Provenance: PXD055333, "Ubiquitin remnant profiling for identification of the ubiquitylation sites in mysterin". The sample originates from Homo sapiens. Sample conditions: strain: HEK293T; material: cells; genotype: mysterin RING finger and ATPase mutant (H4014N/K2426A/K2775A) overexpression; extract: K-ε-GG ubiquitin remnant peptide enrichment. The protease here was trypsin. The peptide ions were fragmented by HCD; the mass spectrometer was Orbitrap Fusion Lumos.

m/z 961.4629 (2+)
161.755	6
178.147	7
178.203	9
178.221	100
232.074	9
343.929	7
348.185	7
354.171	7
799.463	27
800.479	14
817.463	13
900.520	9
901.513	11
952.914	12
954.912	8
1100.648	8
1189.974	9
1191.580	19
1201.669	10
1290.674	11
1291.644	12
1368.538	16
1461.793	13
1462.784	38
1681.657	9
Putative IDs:
* AC(+57.02)LDTAVENMPSLK(+114.04)MK (likely)
* AC(+57.02)LDTAVENMPSLKMK(+114.04) (unlikely)
Source protein: Fatty acid synthase (FASN, P49327)
Species: Homo sapiens
Fragment matches (best match):
* 817.463 = y(6)
* 1191.580 = y(9)
* 1290.674 = y(10)
* 232.074 = b(2)
* 799.463 = y(6)-H2O